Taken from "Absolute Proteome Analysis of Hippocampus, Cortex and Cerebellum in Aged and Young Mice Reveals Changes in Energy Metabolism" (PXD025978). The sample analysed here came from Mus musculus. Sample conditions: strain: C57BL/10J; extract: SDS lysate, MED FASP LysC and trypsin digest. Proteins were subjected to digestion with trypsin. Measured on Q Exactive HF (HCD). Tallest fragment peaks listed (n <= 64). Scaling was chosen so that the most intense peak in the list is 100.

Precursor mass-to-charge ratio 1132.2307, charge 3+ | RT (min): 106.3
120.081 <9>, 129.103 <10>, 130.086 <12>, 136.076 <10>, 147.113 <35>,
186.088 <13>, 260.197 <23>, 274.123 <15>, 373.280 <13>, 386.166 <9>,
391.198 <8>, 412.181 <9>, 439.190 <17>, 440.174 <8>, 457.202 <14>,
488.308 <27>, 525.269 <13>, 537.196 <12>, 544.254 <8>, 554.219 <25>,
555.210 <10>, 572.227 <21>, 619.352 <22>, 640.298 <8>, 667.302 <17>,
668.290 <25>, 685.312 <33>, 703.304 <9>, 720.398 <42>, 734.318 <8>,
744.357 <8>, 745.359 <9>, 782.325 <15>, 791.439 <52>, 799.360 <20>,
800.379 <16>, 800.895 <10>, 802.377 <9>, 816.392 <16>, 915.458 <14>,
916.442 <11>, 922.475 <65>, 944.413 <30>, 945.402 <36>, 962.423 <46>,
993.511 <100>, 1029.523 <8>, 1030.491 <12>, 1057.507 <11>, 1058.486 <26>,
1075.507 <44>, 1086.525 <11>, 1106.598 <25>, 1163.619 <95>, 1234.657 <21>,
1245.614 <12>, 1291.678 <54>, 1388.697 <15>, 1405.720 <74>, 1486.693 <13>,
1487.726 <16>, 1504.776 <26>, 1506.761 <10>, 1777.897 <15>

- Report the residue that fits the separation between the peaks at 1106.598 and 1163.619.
  The spacing comes out at 57.021. That corresponds to glycine (G), residue mass 57.021.

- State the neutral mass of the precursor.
  3393.670 Da, where the mass equals 3 times (m/z − 1.00728).

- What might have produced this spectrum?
  * EAANADINYIGLDGSIGCLVNGAGLAMATMDIIK (confident, 99%)

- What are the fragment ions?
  [(147.11, "y1+ +K"), (260.20, "y2+ +I"), (373.28, "y3+ +I"), (488.31, "y4+ +D"), (619.35, "y5+ +M"), (720.40, "y6+ +T"), (791.44, "y7+ +A"), (922.48, "y8+ +M"), (993.51, "y9+ +A"), (1106.60, "y10+ +L"), (1163.62, "y11+ +G"), (1234.66, "y12+ +A"), (1291.68, "y13+ +G"), (1405.72, "y14+ +N"), (1504.78, "y15+ +V"), (1777.90, "y18+ +GCL"), (386.17, "b4+"), (457.20, "b5+ +A"), (572.23, "b6+ +D"), (685.31, "b7+ +I"), (799.36, "b8+ +N"), (962.42, "b9+ +Y"), (1075.51, "b10+ +I"), (1245.61, "b12+ +GL"), (129.10, "y1-H2O+"), (130.09, "y1-NH3+"), (1388.70, "y14-NH3+"), (439.19, "b5-H2O+"), (440.17, "b5-NH3+"), (554.22, "b6-H2O+"), (555.21, "b6-NH3+"), (667.30, "b7-H2O+"), (668.29, "b7-NH3+"), (782.33, "b8-NH3+"), (944.41, "b9-H2O+"), (945.40, "b9-NH3+"), (1058.49, "b10-NH3+"), (1486.69, "b15-H2O+"), (186.09, "int AN"), (274.12, "int IGC"), (391.20, "int INY"), (136.08, "immonium Y")]